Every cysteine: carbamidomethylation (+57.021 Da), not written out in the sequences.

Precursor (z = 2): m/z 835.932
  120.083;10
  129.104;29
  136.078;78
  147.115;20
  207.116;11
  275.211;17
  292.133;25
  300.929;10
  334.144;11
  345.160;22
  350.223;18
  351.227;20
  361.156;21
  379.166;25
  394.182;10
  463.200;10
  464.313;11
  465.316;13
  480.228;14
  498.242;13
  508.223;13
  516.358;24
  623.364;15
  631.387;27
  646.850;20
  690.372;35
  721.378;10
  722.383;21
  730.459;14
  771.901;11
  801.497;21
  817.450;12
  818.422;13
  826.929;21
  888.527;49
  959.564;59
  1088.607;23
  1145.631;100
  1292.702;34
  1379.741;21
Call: AGYSFGEASAVDQLKK
Est. probability: 0.99
Close rivals: none
Modifications: none
Theoretical neutral mass: 1669.8312 Da
Matched intensity: 76%
Backbone bonds with an ion: 13 of 15
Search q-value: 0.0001
From protein: Alpha/beta hydrolase (CKN69_12070, A0A5F0MCP8)
Position in protein: 227-242
Organism: Carnobacterium divergens
Peak labels:
120.083: imm F
129.104: y1-H2O
136.078: imm Y
147.115: y1
275.211: y2
292.133: b3
334.144: int. FGE
361.156: b4-H2O
379.166: b4
508.223: b5-H2O
516.358: y4
631.387: y5
646.850: y12^2
690.372: y13^2
730.459: y6
771.901: y14^2
801.497: y7
826.929: p-H2O^2
888.527: y8
959.564: y9
1088.607: y10
1145.631: y11
1292.702: y12
1379.741: y13

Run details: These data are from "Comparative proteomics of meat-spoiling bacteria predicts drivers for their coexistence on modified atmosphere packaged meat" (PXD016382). The protease used was trypsin. The peptide ions were fragmented by HCD; the mass spectrometer was Q Exactive HF-X.